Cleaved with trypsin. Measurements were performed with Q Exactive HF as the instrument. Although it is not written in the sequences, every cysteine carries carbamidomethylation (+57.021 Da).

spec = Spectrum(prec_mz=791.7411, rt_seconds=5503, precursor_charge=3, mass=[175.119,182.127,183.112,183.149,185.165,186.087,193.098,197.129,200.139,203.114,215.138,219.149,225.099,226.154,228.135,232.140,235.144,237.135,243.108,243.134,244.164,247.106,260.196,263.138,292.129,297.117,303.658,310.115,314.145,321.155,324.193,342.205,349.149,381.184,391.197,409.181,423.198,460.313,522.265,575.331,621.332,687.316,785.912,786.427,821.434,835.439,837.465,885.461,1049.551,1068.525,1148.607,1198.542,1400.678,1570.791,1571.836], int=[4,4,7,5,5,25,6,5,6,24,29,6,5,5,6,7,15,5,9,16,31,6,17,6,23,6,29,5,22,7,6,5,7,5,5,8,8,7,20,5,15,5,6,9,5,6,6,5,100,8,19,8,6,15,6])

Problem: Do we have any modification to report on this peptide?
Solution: Yes, it bears deamidation on N11.

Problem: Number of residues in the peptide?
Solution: A total of 22 residues.

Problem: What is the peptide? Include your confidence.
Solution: AGGQYQVVIGN[+0.9840]HVPDVYDTVLK
Assignment confidence: 90%
Other candidates: none found

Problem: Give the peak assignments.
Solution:
m/z 1049.551: y9
m/z 186.087: b3
m/z 314.145: b4
m/z 1148.607: y10
m/z 260.196: y2
m/z 1570.791: y14
m/z 243.108: int(GGQ)
m/z 409.181: int(GN[+0.9840]HV)
m/z 423.198: int(IGN[+0.9840]H)
m/z 349.149: int(GQY)
m/z 460.313: y4
m/z 835.439: y15(2+)
m/z 837.465: y7
m/z 1400.678: y12
m/z 785.912: y14(2+)
m/z 297.117: b4-NH3
m/z 575.331: y5
m/z 687.316: b7-NH3
m/z 310.115: int(GN[+0.9840]H)
m/z 391.197: int(YQV)

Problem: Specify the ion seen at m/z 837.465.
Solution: m/z 837.465 is assigned as y7, that is, the last 7 residues (VYDTVLK), charge 1+.

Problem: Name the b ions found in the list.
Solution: b3 and b4.

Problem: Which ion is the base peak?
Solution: Ion: y9. m/z: 1049.551. Corresponds to the last 9 residues (PDVYDTVLK), charge 1+.